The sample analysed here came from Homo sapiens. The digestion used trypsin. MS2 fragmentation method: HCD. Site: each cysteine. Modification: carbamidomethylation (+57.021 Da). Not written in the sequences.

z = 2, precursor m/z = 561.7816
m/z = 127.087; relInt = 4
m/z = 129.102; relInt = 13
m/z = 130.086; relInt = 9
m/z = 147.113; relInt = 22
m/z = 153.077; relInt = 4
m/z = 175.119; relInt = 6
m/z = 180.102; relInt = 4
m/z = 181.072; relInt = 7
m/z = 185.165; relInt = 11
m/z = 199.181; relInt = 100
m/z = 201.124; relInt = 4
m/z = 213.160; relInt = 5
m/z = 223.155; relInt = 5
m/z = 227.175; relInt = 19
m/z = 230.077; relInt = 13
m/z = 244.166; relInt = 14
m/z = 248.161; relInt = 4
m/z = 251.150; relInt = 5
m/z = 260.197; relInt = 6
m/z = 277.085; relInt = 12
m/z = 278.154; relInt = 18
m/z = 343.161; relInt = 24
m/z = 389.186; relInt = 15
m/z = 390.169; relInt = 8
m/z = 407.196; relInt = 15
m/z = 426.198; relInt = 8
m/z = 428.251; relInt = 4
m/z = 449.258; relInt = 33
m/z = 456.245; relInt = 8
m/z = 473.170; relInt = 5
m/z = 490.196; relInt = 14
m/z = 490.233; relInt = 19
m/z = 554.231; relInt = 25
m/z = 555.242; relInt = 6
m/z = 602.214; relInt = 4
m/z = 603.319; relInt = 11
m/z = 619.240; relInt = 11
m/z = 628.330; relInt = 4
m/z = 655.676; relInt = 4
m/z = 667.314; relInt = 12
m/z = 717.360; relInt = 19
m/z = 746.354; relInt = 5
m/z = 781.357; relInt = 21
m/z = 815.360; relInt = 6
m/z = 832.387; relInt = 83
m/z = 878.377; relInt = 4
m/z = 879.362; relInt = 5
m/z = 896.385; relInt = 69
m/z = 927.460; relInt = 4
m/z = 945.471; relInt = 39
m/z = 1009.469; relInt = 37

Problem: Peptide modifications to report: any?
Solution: Yes. Present: oxidation on M6.

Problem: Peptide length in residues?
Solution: Peptide length = 9 residues.

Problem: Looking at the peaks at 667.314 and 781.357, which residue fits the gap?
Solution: gap=114.043; residue=asparagine (N); residue mass=114.043

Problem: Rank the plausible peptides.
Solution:
#1 ILDNLM[Oxidation]EMK (confidence 99%)

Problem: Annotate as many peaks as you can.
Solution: [(147.113, "y_1+"), (278.154, "y_2+"), (407.196, "y_3+"), (554.231, "y_4+"), (667.314, "y_5+"), (781.357, "y_6+"), (896.385, "y_7+"), (1009.469, "y_8+"), (227.175, "b_2+"), (456.245, "b_4+"), (129.102, "y_1-H2O+"), (130.086, "y_1-NH3+"), (389.186, "y_3-H2O+"), (390.169, "y_3-NH3+"), (490.233, "y_4-CH4SO+"), (603.319, "y_5-CH4SO+"), (717.360, "y_6-CH4SO+"), (832.387, "y_7-CH4SO+"), (878.377, "y_7-H2O+"), (879.362, "y_7-NH3+"), (945.471, "y_8-CH4SO+"), (199.181, "a_2+"), (428.251, "a_4+"), (230.077, "internal-DN"), (277.085, "internal-M[Oxidation]E"), (343.161, "internal-LDN"), (490.196, "internal-DNLM[Oxidation]")]

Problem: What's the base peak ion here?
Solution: The ion a_2+ gives the peak at m/z 199.181; it corresponds to the first 2 residues (IL), charge 1+, minus CO.